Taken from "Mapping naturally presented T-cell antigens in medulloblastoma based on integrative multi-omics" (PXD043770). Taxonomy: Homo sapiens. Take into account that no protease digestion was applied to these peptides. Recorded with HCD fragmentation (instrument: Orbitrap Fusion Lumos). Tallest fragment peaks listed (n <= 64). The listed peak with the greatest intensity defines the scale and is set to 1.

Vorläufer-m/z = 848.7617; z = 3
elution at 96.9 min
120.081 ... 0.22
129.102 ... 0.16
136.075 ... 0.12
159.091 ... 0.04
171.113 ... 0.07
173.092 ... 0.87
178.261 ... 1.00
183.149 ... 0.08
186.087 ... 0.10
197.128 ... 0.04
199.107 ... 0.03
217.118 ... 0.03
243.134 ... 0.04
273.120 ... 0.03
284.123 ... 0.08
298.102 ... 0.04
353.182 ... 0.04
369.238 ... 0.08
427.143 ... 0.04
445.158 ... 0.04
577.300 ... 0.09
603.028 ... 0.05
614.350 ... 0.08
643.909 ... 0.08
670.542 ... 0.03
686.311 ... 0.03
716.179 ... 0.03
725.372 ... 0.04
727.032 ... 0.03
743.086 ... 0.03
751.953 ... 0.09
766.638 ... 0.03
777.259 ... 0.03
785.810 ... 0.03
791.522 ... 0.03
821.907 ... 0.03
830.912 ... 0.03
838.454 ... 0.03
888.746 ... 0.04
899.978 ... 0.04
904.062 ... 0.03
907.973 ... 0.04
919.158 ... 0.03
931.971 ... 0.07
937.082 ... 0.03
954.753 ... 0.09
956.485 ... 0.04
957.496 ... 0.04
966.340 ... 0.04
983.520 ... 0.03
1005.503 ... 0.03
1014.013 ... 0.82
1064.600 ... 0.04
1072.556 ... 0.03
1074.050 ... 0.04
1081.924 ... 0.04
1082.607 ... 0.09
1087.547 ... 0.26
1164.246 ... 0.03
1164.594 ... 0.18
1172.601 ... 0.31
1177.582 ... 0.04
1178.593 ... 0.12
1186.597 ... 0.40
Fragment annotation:
- 173.092: y(2)+ +PG
- 445.158: b(4)+
- 907.973: b(15)++
- 1014.013: b(17)++ +PD
- 1087.547: b(18)++ +F
- 1186.597: b(20)++ +PT
- 353.182: y(4)-H2O+
- 298.102: b(3)-H2O+
- 427.143: b(4)-H2O+
- 1005.503: b(17)-NH3++
- 1177.582: b(20)-H2O++
- 171.113: int. PT-CO
- 199.107: int. PT
- 243.134: int. EL
- 120.081: immonium F
Shortlist:
#1 (+42.01)-ADSELQLVEQRIRSFPDFPTPG, probability 0.90
Modifications: acetylation on the N-terminus
Molecular formula: C113H174N30O37
Monoisotopic mass: 2543.2656 Da
Mass error: -0.9 ppm
Intensity explained: 43%
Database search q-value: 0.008
Protein match: Adenine phosphoribosyltransferase (APRT, P07741)
Position in protein: 2-23
Organism: Homo sapiens
Observed mass: 2543.263 Da